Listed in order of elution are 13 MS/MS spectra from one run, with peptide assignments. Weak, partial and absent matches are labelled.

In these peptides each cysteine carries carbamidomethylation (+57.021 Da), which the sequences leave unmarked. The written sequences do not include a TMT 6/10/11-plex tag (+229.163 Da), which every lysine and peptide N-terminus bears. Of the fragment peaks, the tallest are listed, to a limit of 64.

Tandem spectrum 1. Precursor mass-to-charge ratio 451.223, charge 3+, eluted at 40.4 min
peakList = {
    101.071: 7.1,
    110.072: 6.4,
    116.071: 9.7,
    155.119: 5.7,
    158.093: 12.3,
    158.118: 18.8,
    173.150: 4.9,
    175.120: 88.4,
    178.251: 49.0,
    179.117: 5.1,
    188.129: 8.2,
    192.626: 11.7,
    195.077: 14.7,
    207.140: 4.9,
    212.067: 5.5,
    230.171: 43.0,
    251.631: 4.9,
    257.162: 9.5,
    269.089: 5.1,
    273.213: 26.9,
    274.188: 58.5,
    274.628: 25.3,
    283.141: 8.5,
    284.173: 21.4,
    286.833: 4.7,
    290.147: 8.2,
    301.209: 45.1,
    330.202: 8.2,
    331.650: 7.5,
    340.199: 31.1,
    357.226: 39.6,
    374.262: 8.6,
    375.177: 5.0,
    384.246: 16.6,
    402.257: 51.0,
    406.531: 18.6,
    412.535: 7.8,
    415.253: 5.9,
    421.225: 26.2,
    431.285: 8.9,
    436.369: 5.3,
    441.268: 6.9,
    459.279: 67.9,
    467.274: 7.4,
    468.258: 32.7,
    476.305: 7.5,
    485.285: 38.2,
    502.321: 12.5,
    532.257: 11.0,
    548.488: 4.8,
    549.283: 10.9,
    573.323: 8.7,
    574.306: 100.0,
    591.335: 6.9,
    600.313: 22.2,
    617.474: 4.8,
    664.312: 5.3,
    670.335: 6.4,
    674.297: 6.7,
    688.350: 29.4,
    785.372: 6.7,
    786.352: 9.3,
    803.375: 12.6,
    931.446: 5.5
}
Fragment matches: 175.120 (y1 +R); 274.188 (y2 +V); 421.225 (y3 +M(ox)); 549.283 (y4 +Q); 664.312 (y5 +D); 301.209 (b1 +A); 402.257 (b2 +T); 459.279 (b3 +G); 574.306 (b4 +D); 688.350 (b5 +N); 803.375 (b6 +D); 158.093 (y1-NH3); 257.162 (y2-NH3); 357.226 (y3-CH4SO); 485.285 (y4-CH4SO); 532.257 (y4-NH3); 600.313 (y5-CH4SO); 384.246 (b2-H2O); 441.268 (b3-H2O); 670.335 (b5-H2O); 785.372 (b6-H2O); 786.352 (b6-NH3); 273.213 (a1); 374.262 (a2); 431.285 (a3); 101.071 (immonium Q); 230.171 (whole tag)
Call: ATGDNDQM(ox)VR (prob. 0.99)
Cleavages seen: 9 of 9 | Source protein: Inner-membrane translocator (Dhaf_4552, B8FWQ5) | Location: 162-171

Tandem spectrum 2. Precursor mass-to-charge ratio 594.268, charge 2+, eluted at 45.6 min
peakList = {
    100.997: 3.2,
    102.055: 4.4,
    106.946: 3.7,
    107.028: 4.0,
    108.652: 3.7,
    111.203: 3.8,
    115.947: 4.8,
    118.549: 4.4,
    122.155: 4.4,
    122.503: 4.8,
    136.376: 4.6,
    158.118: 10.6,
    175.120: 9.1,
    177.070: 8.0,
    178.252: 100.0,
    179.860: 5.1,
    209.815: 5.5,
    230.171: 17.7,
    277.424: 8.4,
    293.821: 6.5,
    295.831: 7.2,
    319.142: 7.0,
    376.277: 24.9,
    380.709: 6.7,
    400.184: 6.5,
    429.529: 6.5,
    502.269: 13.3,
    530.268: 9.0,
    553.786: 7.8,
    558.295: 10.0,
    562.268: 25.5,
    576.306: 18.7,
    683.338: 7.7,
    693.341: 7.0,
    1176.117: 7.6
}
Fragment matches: none made
Call: not identified

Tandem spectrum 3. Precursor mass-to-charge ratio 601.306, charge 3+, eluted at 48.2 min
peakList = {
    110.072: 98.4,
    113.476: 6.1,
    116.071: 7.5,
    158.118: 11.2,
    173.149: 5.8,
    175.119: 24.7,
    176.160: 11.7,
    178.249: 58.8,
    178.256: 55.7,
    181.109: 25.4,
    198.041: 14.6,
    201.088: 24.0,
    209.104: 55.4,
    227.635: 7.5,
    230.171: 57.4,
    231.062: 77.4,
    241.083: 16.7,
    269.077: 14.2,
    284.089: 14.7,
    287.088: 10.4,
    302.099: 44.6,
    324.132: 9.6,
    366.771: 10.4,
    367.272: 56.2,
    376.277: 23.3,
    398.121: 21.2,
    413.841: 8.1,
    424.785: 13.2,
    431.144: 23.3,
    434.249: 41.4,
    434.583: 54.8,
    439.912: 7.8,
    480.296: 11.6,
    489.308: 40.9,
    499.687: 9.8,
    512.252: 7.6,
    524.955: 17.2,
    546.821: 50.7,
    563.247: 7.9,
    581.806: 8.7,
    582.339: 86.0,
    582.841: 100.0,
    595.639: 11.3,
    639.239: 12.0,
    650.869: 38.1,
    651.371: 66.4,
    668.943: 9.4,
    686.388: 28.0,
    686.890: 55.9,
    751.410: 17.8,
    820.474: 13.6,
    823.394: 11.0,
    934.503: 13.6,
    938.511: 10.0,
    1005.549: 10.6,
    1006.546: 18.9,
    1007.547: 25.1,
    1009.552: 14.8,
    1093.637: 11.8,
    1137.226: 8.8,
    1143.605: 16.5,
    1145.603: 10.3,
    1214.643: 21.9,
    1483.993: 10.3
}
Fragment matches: none made
Call: no confident match

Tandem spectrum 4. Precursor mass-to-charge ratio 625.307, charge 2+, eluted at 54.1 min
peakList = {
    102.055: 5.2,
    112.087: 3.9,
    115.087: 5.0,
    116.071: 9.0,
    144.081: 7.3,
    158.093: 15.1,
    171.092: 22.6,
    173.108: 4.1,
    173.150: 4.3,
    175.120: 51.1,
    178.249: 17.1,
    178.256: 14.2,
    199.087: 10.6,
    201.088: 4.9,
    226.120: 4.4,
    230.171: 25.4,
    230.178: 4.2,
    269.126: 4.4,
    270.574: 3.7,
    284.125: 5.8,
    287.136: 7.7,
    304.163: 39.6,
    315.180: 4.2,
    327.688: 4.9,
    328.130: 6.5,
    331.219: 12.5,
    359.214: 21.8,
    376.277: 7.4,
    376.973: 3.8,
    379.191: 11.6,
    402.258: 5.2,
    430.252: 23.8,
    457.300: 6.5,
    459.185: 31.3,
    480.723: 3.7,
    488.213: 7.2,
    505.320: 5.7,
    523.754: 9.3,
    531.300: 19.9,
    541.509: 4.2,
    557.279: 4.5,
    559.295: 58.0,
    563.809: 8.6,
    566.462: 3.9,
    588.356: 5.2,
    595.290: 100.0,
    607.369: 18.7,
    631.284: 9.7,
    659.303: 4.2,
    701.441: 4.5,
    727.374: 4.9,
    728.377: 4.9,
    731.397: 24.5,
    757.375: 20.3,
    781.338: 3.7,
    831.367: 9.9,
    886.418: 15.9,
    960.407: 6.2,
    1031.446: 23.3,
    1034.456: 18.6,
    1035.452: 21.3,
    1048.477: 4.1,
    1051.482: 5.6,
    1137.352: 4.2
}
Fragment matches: none made
Call: no peptide assigned

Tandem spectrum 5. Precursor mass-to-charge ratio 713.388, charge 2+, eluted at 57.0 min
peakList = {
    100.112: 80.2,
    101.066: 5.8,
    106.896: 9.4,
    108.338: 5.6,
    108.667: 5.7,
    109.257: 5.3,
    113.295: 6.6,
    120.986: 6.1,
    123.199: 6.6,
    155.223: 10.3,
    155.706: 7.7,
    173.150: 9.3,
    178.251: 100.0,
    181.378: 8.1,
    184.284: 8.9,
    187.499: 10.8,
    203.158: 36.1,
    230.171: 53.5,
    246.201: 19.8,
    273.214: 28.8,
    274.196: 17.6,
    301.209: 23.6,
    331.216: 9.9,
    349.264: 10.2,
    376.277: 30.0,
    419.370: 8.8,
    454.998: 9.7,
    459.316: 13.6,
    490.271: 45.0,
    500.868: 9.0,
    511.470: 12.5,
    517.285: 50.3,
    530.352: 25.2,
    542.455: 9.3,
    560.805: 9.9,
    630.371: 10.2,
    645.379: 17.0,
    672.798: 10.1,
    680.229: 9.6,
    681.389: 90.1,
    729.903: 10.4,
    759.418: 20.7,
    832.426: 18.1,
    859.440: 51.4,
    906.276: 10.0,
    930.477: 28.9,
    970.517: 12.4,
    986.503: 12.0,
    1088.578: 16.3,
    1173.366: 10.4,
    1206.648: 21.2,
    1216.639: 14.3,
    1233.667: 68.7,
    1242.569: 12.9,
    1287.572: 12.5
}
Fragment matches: none made
Call: not identified

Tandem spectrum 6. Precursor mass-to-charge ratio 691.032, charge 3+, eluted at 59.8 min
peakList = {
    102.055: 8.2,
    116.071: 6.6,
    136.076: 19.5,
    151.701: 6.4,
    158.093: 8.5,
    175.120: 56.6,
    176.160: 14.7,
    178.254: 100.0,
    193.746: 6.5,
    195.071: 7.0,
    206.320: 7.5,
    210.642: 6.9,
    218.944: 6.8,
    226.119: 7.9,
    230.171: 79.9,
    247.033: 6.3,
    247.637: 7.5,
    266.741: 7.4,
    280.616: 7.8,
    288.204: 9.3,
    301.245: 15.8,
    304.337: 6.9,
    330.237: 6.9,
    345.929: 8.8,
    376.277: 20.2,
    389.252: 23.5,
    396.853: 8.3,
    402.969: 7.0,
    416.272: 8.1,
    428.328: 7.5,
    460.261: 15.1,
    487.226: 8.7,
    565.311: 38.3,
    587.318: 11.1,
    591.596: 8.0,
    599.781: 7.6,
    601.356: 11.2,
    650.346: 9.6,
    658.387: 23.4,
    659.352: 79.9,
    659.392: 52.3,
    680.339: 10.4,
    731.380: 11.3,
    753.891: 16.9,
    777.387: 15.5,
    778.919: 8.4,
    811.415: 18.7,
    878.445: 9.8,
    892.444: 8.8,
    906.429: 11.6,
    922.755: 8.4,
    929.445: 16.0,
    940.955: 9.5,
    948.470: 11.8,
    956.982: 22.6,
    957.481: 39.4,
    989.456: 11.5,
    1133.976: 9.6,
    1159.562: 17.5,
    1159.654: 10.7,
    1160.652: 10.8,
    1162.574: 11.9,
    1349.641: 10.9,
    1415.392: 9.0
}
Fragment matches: 175.120 (y1 +R); 288.204 (y2 +I); 565.311 (y4 +NY); 680.339 (y5 +D); 460.261 (b2 +TE); 777.387 (b5 +STE); 906.429 (b6 +E); 753.891 (b9++ +QKD); 892.444 (b11++ +NY); 158.093 (y1-NH3); 102.055 (immonium E); 136.076 (immonium Y); 230.171 (whole tag)
Call: TESTEEQKDNYIR (prob. 0.90)
Cleavages seen: 7 of 12 | Source protein: Heat shock protein Hsp20 (Dhaf_1695, B8FPS7) | Location: 88-100

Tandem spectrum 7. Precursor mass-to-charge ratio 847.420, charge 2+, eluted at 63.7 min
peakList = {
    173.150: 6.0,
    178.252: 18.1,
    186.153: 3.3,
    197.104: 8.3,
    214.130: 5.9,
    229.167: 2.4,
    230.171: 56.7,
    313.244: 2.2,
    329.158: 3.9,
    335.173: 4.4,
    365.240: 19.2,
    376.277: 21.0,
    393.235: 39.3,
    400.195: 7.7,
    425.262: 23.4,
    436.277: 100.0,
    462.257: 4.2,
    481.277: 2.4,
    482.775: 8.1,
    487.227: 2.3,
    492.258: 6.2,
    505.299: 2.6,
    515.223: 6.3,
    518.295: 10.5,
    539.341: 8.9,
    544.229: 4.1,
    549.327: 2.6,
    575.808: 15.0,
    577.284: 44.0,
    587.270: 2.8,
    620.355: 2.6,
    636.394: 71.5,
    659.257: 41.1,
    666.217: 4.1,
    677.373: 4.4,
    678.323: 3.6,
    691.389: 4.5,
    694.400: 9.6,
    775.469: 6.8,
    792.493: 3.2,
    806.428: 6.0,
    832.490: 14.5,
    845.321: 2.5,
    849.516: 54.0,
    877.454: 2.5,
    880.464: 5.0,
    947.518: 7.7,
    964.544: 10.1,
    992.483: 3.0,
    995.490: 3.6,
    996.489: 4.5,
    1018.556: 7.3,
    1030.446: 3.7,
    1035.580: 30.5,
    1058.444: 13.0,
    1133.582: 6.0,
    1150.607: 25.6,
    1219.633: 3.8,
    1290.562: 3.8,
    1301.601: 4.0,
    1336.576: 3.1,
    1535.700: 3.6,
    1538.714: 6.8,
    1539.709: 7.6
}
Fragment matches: none made
Call: unidentified

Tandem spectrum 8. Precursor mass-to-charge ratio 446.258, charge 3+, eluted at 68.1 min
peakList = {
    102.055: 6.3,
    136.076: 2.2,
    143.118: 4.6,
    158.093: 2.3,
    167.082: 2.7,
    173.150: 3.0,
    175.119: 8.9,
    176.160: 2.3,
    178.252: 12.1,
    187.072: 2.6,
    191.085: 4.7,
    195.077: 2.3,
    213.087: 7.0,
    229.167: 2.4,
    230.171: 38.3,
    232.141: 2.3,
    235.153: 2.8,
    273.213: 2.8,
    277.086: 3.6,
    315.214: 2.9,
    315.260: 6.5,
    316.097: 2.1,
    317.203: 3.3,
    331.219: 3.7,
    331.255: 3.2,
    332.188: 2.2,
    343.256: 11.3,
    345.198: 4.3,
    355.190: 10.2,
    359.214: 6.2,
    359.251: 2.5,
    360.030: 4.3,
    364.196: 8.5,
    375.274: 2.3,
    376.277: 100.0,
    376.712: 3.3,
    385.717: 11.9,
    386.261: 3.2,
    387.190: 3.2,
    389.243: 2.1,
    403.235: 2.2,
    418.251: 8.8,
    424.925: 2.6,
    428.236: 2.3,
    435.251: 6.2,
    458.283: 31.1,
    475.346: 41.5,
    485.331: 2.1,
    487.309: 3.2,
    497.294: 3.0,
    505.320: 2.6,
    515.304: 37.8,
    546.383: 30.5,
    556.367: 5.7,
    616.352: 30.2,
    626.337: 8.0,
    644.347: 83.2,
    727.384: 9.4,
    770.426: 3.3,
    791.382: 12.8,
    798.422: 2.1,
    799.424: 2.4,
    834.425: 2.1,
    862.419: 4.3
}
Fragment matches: 376.277 (y1 +K); 475.346 (y2 +V); 546.383 (y3 +A); 343.256 (b1 +L); 458.283 (b2 +D); 515.304 (b3 +G); 644.347 (b4 +E); 791.382 (b5 +M(ox)); 862.419 (b6 +A); 359.251 (y1-NH3); 497.294 (b3-H2O); 626.337 (b4-H2O); 727.384 (b5-CH4SO); 798.422 (b6-CH4SO); 315.260 (a1); 487.309 (a3); 616.352 (a4); 834.425 (a6); 424.925 (precursor-CH4SO+++); 187.072 (internal GE); 277.086 (internal EM(ox)); 102.055 (immonium E); 230.171 (whole tag)
Call: LDGEM(ox)AVK (prob. 0.98)
Cleavages seen: 7 of 7 | Source protein: dTDP-4-dehydrorhamnose reductase (Dhaf_4467, B8FVR8) | Location: 130-137

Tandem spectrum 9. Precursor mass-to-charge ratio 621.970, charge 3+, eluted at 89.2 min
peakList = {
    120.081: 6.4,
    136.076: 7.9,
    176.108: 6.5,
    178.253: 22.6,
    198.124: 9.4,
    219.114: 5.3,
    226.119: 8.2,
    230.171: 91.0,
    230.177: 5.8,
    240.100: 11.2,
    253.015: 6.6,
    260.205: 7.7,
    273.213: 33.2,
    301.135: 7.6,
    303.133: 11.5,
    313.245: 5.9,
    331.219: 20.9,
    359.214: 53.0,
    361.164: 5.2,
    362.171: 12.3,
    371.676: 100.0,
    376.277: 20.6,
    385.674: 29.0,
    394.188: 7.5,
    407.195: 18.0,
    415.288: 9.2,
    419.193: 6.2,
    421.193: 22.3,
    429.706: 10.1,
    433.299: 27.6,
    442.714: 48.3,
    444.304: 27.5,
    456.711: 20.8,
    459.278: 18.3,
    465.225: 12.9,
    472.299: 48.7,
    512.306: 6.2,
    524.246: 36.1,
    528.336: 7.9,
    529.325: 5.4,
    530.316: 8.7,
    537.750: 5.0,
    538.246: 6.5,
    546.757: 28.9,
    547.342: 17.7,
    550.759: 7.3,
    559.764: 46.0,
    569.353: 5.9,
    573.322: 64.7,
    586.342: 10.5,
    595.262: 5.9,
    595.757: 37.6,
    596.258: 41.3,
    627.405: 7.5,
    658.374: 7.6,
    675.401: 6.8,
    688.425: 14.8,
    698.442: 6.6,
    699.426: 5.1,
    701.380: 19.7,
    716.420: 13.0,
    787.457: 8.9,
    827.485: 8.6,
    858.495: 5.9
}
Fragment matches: none made
Call: no peptide assigned

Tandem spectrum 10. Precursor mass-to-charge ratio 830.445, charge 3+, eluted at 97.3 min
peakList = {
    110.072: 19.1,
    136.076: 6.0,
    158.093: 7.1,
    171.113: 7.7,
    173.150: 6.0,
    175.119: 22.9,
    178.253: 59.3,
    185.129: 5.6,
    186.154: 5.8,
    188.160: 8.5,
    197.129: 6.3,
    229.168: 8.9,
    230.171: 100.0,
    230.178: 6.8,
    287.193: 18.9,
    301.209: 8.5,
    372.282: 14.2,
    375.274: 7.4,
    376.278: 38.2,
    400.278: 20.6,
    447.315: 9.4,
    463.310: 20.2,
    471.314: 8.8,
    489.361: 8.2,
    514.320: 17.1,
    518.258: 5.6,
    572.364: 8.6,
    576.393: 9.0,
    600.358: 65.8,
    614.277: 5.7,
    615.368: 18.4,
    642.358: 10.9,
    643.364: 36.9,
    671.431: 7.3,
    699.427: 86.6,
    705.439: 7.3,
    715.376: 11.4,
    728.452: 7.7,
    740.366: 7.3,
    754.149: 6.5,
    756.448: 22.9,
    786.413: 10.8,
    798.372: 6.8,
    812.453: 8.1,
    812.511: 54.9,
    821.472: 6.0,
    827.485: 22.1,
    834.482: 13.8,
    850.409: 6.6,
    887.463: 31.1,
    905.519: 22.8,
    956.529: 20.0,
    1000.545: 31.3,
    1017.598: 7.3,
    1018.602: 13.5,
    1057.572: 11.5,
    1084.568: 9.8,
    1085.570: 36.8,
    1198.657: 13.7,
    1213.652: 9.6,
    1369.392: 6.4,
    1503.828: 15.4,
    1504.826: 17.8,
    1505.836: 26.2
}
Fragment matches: 175.119 (y1 +R); 850.409 (y7); 740.366 (y14++); 301.209 (b1 +A); 400.278 (b2 +V); 471.314 (b3 +A); 600.358 (b4 +E); 699.427 (b5 +V); 812.511 (b6 +I); 158.093 (y1-NH3); 715.376 (y6-CH4SO); 786.413 (y7-CH4SO); 887.463 (y8-CH4SO); 1000.545 (y9-CH4SO); 1213.652 (y12-CH4SO); 372.282 (a2); 572.364 (a4); 671.431 (a5); 230.171 (whole tag)
Call: AVAEVIPTSDGGVLTASQM(ox)LER (prob. 0.90)
Cleavages seen: 9 of 21 | Source protein: ABC transporter related (Dhaf_3220, B8G1I7) | Location: 406-427
Probable second peptide in the scan: GLNELAEEISK, charge 2, m/z 830.98; its peaks: 376.278 (y1); 463.310 (y2); 514.320 (b3); 576.393 (y3); 643.364 (b4); 705.439 (y4); 756.448 (b5); 827.485 (b6); 834.482 (y5); 905.519 (y6); 956.529 (b7); 1018.602 (y7); 1085.570 (b8); 1198.657 (b9)

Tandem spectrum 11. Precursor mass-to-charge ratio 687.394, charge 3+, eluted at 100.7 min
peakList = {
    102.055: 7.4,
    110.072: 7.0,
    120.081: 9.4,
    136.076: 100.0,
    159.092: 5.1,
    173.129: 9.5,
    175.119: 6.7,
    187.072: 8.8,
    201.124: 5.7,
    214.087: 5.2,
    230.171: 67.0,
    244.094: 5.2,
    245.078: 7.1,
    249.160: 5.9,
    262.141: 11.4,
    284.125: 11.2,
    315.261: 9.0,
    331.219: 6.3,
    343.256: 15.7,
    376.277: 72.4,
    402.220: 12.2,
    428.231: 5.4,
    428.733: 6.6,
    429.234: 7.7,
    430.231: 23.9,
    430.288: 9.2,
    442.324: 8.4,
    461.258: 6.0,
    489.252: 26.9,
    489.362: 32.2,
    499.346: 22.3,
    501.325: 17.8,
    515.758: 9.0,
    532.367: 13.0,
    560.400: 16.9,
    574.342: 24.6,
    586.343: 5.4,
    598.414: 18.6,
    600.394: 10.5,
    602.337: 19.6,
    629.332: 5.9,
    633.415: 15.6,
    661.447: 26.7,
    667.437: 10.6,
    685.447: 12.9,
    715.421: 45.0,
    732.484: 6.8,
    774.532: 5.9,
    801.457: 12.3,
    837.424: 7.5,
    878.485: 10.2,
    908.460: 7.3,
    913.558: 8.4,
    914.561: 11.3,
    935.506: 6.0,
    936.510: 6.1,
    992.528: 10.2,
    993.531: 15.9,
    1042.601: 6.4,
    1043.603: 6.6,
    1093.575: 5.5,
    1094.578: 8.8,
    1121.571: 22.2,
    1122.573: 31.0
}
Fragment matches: none made
Call: unknown

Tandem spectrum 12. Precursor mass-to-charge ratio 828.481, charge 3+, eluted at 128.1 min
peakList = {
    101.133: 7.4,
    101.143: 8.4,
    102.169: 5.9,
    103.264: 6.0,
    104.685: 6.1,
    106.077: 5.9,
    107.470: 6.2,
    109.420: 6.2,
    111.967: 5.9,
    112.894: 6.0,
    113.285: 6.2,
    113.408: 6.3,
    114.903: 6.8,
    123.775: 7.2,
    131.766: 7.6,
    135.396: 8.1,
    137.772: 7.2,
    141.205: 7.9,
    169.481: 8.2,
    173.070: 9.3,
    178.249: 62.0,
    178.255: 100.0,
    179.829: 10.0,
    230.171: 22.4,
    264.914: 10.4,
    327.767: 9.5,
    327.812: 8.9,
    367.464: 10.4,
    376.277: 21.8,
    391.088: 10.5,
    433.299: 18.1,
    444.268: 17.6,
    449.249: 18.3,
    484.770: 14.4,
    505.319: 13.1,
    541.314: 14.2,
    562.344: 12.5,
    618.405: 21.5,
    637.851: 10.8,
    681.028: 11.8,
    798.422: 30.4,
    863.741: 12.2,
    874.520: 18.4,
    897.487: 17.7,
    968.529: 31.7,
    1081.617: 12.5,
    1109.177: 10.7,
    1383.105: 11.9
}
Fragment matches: 376.277 (y1 +K); 433.299 (y2 +G); 562.344 (y3 +E); 874.520 (y6 +LAQ); 444.268 (b2 +VD); 541.314 (b3 +P); 798.422 (b5 +EQ); 897.487 (b6 +V); 968.529 (b7 +A); 1081.617 (b8 +L); 230.171 (whole tag)
Call: VDPEQVALNLTSLLAQEGK (prob. 0.99)
Cleavages seen: 10 of 18 | Source protein: Malate dehydrogenase (Oxaloacetate-decarboxylating) (NADP(+)) (Dhaf_0902, B8FY78) | Location: 393-411

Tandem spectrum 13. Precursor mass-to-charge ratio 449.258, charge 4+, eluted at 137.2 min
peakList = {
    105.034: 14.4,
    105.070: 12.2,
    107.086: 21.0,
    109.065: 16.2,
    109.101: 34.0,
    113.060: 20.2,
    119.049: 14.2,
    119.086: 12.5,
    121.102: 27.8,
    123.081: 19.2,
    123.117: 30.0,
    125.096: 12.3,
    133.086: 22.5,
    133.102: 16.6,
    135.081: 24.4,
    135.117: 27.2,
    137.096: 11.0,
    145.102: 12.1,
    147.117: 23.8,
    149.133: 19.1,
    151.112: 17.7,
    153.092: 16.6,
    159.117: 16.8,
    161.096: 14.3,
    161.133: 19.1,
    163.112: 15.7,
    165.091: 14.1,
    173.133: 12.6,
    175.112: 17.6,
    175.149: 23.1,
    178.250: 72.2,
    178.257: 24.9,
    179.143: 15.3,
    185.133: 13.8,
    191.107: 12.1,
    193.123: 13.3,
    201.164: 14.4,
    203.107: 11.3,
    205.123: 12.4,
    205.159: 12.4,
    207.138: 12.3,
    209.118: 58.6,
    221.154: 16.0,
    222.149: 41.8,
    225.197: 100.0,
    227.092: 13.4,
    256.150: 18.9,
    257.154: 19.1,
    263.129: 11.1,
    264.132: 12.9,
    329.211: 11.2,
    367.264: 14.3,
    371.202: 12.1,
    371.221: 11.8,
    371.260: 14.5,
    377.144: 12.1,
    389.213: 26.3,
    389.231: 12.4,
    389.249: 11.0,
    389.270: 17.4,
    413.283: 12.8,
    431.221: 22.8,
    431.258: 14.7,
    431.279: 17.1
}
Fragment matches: none made
Call: not identified

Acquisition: The sample material stems from Desulfitobacterium hafniense DCB-2. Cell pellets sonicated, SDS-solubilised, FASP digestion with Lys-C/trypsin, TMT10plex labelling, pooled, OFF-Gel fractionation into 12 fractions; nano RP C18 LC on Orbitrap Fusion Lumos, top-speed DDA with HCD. Experimental condition: strain: DCB-2; material: cells; extract: OFF-Gel peptide fraction; fraction: 01. Enzymatic digestion was performed using trypsin. The instrument was Orbitrap Fusion Lumos, and the fragmentation method was HCD.